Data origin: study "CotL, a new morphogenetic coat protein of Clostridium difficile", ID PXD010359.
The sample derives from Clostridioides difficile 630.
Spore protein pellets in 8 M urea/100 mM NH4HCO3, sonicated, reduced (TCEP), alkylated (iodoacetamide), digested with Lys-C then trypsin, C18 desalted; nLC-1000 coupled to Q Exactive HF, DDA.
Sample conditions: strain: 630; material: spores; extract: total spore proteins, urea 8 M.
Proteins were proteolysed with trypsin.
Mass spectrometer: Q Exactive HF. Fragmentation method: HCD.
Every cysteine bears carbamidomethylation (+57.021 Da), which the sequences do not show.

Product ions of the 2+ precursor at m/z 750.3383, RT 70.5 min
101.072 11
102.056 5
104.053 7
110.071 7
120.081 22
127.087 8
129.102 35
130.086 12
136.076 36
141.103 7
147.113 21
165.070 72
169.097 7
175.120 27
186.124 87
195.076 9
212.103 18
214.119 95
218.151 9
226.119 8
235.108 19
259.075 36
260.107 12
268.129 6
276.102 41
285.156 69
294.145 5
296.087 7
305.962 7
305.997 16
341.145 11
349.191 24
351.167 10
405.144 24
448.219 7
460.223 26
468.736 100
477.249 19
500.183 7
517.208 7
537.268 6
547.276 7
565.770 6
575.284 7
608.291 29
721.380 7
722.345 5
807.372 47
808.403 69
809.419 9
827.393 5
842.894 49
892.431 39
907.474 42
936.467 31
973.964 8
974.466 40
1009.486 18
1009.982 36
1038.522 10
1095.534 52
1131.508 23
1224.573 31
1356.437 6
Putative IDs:
  M(+15.99)QEGMVSLMQMAK | very high
Mods: oxidation on M1 | Formula: C60H106N16O20S4 | Calculated monoisotopic mass: 1498.6652 Da | Precursor mass error: -2.1 ppm | Bond coverage: 11 of 12 | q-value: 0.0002 | Neutral mass: 1498.662 Da
Assignments: 101.07 = imm. Q | 102.06 = imm. E | 104.05 = imm. M | 129.10 = y1-H2O | 130.09 = y1-NH3 | 147.11 = y1 | 212.10 = b2-CH4SO | 218.15 = y2 | 259.08 = b2-NH3 | 276.10 = b2 | 341.15 = b3-CH4SO | 349.19 = y3 | 405.14 = b3 | 460.22 = y4-NH3 | 477.25 = y4 | 608.29 = y5 | 721.38 = y6 | 808.40 = y7 | 907.47 = y8 | 1038.52 = y9 | 1095.53 = y10 | 1224.57 = y11